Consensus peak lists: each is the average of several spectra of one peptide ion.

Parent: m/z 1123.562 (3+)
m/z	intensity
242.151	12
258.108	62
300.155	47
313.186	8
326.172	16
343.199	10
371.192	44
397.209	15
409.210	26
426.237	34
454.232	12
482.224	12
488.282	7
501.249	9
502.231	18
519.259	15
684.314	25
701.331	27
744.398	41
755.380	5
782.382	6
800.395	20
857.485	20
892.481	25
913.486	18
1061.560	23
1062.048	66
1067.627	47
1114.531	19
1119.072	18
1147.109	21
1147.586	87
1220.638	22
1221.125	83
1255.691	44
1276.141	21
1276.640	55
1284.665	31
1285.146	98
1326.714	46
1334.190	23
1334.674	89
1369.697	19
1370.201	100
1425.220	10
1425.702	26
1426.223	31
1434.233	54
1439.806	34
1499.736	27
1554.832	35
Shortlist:
1. LGEAMQAVQFGNPAERN(deam)DIAMGPLINAAALER (probable, 85%)
2. LGEAMQAVQFGN(deam)PAERNDIAMGPLINAAALER (outside chance, 10%)
Modifications: deamidation on N17; Formula: C144H234N42O47S2; Backbone bonds with an ion: 18 of 31; Organism: Escherichia coli
Identified fragments for the leading candidate: 488.282 -> y4, 744.398 -> y7, 857.485 -> y8, 1067.627 -> y10, 1255.691 -> y12, 1326.714 -> y13, 1439.806 -> y14, 1554.832 -> y15, 913.486 -> y17++, 1062.048 -> y20++, 1119.072 -> y21++, 1147.586 -> y22++, 1221.125 -> y23++, 1285.146 -> y24++, 1334.674 -> y25++, 1434.233 -> y27++, 1499.736 -> y28++, 300.155 -> b3, 371.192 -> b4, 502.231 -> b5, 701.331 -> b7, 800.395 -> b8, 1276.141 -> y24-H2O++, 1276.640 -> y24-NH3++, 1425.220 -> y27-H2O++, 1425.702 -> y27-NH3++, 684.314 -> b7-NH3, 782.382 -> b8-H2O, 1114.531 -> b11-H2O, 343.199 -> a4, 258.108 -> internal-GEA, 1426.223 -> y27-NH3++ 13C

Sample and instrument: Species sampled: Escherichia coli. Fragmented by HCD.